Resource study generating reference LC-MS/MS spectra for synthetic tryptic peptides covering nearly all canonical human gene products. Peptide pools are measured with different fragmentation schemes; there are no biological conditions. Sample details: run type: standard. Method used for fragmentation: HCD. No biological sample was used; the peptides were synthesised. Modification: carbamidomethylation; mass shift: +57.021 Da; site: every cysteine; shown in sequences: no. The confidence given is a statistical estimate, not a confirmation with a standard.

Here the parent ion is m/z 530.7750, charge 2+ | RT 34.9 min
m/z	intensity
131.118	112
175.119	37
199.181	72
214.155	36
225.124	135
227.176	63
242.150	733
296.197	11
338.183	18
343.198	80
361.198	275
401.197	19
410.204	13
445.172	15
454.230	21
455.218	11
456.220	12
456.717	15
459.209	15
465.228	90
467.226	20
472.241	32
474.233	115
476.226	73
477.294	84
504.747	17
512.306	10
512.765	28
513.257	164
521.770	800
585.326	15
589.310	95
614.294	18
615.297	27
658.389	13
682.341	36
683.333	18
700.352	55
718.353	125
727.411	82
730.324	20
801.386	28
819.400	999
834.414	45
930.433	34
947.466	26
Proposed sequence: LQTELDWR
Match probability: 99%
PTMs: none
Precursor mass error: +0.5 ppm
Precursor neutral mass: 1059.535 Da
Residues whose order the peaks leave open: none
Assignments:
- y1, 175.119
- a2, 214.155
- b2-NH3, 225.124
- b2, 242.150
- b3, 343.198
- y2, 361.198
- y6-H2O 2+, 401.197
- y6 2+, 410.204
- b4-H2O, 454.230
- b4-NH3, 455.218
- int(TELD), 459.209
- y7-H2O 2+, 465.228
- b4, 472.241
- y7 2+, 474.233
- y3, 476.226
- parent-H2O 2+, 521.770
- b5, 585.326
- y4, 589.310
- b6-H2O, 682.341
- b6, 700.352
- y5, 718.353
- y6-H2O, 801.386
- y6, 819.400
- y7-NH3, 930.433
- y7, 947.466